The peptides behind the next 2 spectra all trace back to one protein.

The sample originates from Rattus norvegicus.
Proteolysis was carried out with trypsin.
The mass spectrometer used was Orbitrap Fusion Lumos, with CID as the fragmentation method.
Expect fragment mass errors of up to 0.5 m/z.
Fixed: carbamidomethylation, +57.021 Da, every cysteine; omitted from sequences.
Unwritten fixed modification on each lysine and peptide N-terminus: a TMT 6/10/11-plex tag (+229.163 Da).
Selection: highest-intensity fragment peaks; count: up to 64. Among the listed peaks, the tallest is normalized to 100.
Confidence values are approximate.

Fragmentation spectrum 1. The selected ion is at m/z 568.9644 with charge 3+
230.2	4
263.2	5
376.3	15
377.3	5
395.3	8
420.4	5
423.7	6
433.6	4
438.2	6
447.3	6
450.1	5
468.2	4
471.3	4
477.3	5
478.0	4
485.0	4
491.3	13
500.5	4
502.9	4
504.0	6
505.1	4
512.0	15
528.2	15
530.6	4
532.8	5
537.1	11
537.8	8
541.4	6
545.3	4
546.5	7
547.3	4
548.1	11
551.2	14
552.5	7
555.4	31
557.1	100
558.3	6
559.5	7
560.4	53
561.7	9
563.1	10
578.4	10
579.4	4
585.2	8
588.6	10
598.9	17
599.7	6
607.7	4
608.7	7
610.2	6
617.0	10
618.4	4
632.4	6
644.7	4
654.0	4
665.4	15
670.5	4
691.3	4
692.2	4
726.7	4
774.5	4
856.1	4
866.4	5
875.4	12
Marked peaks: 376.3 y1 +K | 578.4 y3 +SD | 665.4 y4 +S | 420.4 y6++ +SS | 560.4 y3-H2O | 512.0 b7-H2O++ | 555.4 b8-H2O++ | 491.3 y2 or b2 | 598.9 b9-H2O++ or y9-H2O++ | 563.1 p-H2O+++ | 579.4 y3 M+1
Ranked matches:
1) FNDFLSSSSDK | 98%

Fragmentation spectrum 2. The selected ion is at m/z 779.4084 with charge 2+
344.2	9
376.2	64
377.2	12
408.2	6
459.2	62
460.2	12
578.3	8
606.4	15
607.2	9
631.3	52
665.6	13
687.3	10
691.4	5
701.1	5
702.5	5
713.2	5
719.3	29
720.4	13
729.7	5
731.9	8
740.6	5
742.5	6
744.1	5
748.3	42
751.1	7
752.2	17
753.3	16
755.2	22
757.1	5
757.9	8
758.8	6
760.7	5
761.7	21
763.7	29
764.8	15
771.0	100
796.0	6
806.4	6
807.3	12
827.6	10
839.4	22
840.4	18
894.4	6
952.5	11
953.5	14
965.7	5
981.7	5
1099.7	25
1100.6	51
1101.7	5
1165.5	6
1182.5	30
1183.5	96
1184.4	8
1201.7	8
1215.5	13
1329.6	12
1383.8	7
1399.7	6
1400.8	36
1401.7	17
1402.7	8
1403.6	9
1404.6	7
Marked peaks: 376.2 y1 +K | 752.2 y5 | 839.4 y6 +S | 952.5 y7 +L | 1099.7 y8 +F | 344.2 b1 +N | 459.2 b2 +D | 606.4 b3 +F | 719.3 b4 +L | 806.4 b5 +S | 1182.5 b9 | 1165.5 b9-NH3 | 691.4 a4 | 377.2 y1 M+1 | 460.2 b2 M+1 | 720.4 b4 M+1
Ranked matches:
1) NDFLSSSSDK | 99%

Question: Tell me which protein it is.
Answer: Hydroxymethylglutaryl-CoA synthase, mitochondrial (Hmgcs2, P22791).

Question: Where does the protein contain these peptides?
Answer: FNDFLSSSSDK (317-327), NDFLSSSSDK (318-327).

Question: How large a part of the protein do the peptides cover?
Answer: Out of 508 residues, 11; that is 2%.